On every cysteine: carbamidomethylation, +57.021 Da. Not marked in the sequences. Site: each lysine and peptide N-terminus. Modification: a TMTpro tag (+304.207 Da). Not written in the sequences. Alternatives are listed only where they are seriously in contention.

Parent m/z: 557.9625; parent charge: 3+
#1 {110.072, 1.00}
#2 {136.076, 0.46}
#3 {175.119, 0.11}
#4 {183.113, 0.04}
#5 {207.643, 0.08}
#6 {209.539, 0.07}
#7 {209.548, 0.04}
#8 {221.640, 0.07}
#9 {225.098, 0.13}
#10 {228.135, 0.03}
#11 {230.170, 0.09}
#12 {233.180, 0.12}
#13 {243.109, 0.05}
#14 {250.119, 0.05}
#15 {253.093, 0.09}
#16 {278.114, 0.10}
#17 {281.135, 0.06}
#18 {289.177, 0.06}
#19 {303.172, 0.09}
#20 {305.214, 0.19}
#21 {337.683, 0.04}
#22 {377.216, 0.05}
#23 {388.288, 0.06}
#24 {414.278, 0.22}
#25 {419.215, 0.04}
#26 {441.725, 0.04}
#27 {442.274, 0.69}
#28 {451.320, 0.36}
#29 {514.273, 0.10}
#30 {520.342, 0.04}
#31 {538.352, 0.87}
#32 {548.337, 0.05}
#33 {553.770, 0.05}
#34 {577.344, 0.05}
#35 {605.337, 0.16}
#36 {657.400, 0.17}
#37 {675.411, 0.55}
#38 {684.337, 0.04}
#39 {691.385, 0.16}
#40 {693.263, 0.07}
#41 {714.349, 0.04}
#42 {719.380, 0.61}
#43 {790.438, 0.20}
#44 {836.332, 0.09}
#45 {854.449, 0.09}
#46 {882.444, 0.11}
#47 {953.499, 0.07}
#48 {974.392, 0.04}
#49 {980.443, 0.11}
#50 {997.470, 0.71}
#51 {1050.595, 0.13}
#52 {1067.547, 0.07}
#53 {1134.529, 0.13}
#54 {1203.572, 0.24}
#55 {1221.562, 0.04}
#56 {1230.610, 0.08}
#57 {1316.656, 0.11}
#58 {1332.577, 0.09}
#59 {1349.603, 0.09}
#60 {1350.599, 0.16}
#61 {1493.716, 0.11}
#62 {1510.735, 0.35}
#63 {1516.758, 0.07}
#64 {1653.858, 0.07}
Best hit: HYNYDHSK (prob. 99%)
Mods: only the fixed ones | Molecular formula: C63[13C]14H112N16[15N]4O21 | Explained intensity: 73% | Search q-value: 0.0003 | Protein: Serpin H1 (SERPINH1, A0A9F2REF2) | Protein's organism: Python bivittatus | Observed mass: 1670.866 Da | Order taken from the database: none
Interpreted peaks:
110.072 imm(H)
136.076 imm(Y)
221.640 b1(2+)
225.098 internal HS
250.119 internal YN-CO
253.093 internal DH
278.114 internal YN
303.172 b2(2+)
305.214 whole tag
414.278 a1
441.725 b4(2+)
442.274 b1
451.320 y1
520.342 y2-H2O
538.352 y2
577.344 a2
605.337 b2
657.400 y3-H2O
675.411 y3
691.385 a3
719.380 b3
790.438 y4
854.449 a4
882.444 b4
953.499 y5
980.443 b5-NH3
997.470 b5
1067.547 y6
1134.529 b6
1221.562 b7
1230.610 y7

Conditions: Species sampled: Python bivittatus. For digestion, trypsin was used. Data acquired on Q Exactive HF-X. Fragment peaks have been charge-reduced to 1+ wherever their charge could be determined.